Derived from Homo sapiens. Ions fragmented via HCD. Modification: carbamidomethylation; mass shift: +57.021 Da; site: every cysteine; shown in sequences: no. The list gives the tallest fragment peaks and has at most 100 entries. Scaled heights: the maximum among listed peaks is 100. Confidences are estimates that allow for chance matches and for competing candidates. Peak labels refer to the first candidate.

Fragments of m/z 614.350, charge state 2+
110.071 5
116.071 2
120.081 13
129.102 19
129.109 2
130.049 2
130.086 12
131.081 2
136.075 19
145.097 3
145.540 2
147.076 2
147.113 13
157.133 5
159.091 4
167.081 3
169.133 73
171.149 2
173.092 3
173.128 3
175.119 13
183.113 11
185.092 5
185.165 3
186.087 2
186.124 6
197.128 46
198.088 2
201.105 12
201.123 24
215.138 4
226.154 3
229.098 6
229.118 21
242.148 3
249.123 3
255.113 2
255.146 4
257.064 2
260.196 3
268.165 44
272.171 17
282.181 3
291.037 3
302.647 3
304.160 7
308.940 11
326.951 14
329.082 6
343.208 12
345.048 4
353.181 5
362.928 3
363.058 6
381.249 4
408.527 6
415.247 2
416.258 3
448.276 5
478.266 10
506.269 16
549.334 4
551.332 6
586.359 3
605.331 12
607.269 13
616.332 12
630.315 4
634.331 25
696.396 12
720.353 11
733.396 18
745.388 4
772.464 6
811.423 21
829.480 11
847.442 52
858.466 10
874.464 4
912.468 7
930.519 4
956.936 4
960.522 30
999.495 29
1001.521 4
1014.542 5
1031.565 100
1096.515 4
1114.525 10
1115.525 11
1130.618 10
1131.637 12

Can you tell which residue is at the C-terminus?
It is arginine (R).

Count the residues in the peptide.
11 residues in total.

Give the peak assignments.
y1 +R at 175.119; y2 +P at 272.171; y3 +A at 343.208; y4 +Y at 506.269; y5 +Q at 634.331; y6 +V at 733.396; y7 +N at 847.442; y8 +L at 960.522; y9 +A at 1031.565; b2 +PV at 197.128; b3 +A at 268.165; b4 +L at 381.249; y2-NH3 at 255.146; y9-NH3 at 1014.542; b5-NH3 at 478.266; a2 at 169.133; imm. Y at 136.075

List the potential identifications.
1) PVALNVQYAPR (90%)